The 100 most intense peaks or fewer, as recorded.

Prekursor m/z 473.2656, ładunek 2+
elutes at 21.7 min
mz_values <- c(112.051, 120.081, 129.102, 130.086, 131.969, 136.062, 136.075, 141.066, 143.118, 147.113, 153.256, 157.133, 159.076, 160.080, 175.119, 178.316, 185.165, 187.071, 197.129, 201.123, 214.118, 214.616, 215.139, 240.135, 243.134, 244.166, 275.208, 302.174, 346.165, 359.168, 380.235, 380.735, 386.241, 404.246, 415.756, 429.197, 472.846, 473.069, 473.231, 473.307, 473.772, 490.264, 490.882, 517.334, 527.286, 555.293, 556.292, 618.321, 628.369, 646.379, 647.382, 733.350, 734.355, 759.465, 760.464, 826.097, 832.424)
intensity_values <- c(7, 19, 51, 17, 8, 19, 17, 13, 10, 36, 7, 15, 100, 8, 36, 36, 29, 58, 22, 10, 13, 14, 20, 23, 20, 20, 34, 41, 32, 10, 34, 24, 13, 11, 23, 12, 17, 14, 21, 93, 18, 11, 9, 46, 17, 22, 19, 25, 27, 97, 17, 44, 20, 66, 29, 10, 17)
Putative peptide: DALELEKK
Confidence in the match: near certain, 99%
Molecular formula: C41H72N10O15 | Matched intensity: 49% | Backbone bonds with an ion: 7 of 7 | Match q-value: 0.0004 | Residues whose order the peaks leave open: none
Annotated peaks: 129.10 -> y1-H2O, 130.09 -> y1-NH3, 147.11 -> y1, 159.08 -> a2, 160.08 -> a2+i, 187.07 -> b2, 215.14 -> LE-CO internal, 243.13 -> LE internal, 275.21 -> y2, 380.24 -> y6^2, 380.74 -> y6^2+i, 386.24 -> y3-H2O, 404.25 -> y3, 415.76 -> y7^2, 429.20 -> b4, 517.33 -> y4, 628.37 -> y5-H2O, 646.38 -> y5, 647.38 -> y5+i, 759.47 -> y6, 760.46 -> y6+i

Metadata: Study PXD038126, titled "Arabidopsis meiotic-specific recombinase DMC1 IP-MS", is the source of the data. Species sampled: Arabidopsis thaliana. Sample details: treatment: anti-FLAG immunoprecipitation. The protease here was trypsin. The spectra come from Orbitrap Fusion Lumos, and fragmentation was by HCD.